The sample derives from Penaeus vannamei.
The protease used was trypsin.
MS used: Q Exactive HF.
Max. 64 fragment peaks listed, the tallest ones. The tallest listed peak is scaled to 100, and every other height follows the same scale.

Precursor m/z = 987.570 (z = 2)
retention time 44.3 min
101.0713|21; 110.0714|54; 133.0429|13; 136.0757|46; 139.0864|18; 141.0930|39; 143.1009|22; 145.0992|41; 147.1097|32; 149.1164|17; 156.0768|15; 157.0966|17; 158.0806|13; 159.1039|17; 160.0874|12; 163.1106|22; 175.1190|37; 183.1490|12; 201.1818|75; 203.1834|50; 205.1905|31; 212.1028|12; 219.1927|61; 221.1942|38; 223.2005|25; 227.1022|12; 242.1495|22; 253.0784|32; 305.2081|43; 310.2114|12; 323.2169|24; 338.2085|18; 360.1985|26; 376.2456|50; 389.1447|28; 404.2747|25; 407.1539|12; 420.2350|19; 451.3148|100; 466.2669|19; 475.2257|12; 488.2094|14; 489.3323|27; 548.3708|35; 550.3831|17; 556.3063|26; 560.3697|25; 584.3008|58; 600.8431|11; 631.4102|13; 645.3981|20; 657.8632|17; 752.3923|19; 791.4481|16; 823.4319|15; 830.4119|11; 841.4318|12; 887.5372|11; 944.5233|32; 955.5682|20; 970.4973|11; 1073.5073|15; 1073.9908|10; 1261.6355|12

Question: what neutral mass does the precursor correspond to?
1973.125 Da, found by subtracting 1.00728 from the m/z and multiplying the difference by 2.

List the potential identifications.
(+304.21)-ALAAANAYM(+15.99)NIVK(+304.21)
Confidence: very high, 99%
Could also be: none found

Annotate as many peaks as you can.
m/z 451.31: y1
m/z 376.25: b1
m/z 136.08: imm Y
m/z 489.33: b2
m/z 560.37: b3
m/z 955.57: p-CH4SO^2
m/z 550.38: y2
m/z 791.45: y12-NH3^2
m/z 631.41: b4
m/z 887.54: b7

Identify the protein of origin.
Laminin subunit alpha (C7M84_002668, A0A423TQC0), residues 2273 to 2285.